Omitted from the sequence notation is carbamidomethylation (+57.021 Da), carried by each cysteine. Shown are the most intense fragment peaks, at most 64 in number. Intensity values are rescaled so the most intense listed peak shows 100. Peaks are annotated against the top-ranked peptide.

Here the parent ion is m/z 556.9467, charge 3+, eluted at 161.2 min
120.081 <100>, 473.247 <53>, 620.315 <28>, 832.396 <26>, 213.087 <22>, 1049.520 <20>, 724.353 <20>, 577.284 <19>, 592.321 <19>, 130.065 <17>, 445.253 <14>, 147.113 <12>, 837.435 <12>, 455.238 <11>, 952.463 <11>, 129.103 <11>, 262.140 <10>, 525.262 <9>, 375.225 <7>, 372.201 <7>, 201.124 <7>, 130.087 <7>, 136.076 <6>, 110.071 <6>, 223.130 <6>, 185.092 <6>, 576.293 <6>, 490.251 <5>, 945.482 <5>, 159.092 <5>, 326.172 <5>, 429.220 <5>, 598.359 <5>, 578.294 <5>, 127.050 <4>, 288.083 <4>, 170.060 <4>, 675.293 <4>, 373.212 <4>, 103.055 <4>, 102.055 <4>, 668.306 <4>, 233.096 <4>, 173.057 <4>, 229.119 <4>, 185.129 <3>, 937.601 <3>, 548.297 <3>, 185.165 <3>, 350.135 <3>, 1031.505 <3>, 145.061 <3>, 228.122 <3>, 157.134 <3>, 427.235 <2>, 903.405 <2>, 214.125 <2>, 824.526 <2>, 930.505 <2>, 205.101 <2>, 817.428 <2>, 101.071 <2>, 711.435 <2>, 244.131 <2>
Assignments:
y1+ +K 147.113
y2+ +D 262.140
y3+ +L 375.225
y4+ +D 490.251
y5+ +S 577.284
y6+ +F 724.353
y7+ +L 837.435
y8+ +D 952.463
y9+ +P 1049.520
y9++ 525.262
b3+ +RTN 372.201
b4+ +T 473.247
b5+ +F 620.315
b7+ +PD 832.396
b8+ +L 945.482
y1-H2O+ 129.103
y1-NH3+ 130.087
y2-H2O+ 244.131
y9-H2O+ 1031.505
b4-H2O+ 455.238
b4-H2O++ 228.122
a4+ 445.253
a5+ 592.321
int PD-CO 185.092
int DL-CO 201.124
int PD 213.087
int DL 229.119
int PDL 326.172
int FSD 350.135
imm. F 120.081
Candidate sequences:
  RTNTFPDLFSDLDK	99%
Modified residues: none; Chemical formula: C74H113N19O25; Monoisotopic mass: 1667.8155 Da; Backbone bonds with an ion: 11 of 13; Source protein: ATP-binding cassette sub-family A member 6 (ABCA6, Q8N139); Organism: Homo sapiens; Neutral mass: 1667.818 Da; Order taken from the database: R1-N3

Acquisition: The sample was prepared from Homo sapiens. Sample conditions: method: Q Exactive, LC-MS/MS. Fragmentation mode: HCD.